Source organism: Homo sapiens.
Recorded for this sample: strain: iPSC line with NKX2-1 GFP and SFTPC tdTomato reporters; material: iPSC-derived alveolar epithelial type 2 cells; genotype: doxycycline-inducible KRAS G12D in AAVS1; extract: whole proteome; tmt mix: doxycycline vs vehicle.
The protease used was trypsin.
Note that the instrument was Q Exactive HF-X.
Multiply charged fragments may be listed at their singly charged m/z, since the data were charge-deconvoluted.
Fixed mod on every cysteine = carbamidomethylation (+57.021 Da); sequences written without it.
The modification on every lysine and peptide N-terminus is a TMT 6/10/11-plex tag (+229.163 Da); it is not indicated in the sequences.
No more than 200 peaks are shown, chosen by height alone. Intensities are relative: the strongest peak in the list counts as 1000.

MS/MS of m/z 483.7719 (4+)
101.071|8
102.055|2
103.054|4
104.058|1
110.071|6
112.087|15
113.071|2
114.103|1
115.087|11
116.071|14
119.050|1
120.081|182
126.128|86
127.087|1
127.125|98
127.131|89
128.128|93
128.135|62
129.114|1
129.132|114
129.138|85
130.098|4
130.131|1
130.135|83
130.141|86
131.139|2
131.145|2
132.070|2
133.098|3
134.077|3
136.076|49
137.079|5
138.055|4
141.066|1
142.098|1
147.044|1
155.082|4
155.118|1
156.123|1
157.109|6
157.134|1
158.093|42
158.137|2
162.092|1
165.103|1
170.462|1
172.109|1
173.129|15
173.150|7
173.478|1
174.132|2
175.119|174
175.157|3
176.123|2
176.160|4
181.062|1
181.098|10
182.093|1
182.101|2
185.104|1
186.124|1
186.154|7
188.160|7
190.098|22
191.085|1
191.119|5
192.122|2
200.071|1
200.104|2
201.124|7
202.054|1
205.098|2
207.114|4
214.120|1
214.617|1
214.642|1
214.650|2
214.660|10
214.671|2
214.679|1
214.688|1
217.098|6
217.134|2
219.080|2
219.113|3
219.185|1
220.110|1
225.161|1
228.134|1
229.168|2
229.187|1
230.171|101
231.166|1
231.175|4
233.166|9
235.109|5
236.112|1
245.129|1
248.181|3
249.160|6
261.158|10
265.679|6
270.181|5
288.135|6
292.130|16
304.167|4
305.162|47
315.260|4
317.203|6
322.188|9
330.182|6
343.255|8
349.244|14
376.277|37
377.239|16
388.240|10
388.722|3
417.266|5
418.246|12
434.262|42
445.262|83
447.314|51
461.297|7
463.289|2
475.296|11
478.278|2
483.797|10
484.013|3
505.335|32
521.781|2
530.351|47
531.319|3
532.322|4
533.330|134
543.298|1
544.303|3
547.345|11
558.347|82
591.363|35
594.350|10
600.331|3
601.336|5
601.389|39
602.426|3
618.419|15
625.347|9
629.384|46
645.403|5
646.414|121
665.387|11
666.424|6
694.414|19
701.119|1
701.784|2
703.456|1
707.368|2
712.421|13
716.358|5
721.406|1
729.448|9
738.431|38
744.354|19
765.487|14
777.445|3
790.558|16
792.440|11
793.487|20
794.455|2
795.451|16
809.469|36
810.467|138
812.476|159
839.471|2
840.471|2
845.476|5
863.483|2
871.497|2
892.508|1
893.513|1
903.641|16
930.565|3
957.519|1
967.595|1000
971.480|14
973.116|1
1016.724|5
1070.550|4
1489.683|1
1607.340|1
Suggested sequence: SAGLAFSLYQAM(ox)AK (confidence 0.99)
Monoisotopic mass: 1931.0592 Da
Precursor mass error: -0.4 ppm
Intensity explained: 37%
Cleavages seen: 10 of 13
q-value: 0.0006
Protein match: Serpin H1 (SERPINH1, P50454)
Organism: Homo sapiens
Precursor neutral mass: 1931.058 Da
Order not fixed by the main ion series: F6-S7, L8-Q10
Annotated peaks: 101.07 immonium Q, 120.08 immonium F, 126.13 reporter ion, 127.13 reporter ion, 127.13 reporter ion, 128.13 reporter ion, 128.14 reporter ion, 129.13 reporter ion, 129.14 reporter ion, 130.13 reporter ion, 130.14 reporter ion, 130.14 reporter ion, 131.14 reporter ion, 131.15 reporter ion, 136.08 immonium Y, 137.08 immonium Y isotope, 230.17 whole tag, 231.18 whole tag isotope, 317.20 b1, 376.28 y1, 388.24 b2, 417.27 a3, 445.26 b3, 447.31 y2, 530.35 a4, 558.35 b4, 594.35 y3, 601.39 a5, 629.38 b5, 665.39 y4, 729.45 y5-CH4SO, 845.48 b7-H2O, 863.48 b7, 892.51 y6-CH4SO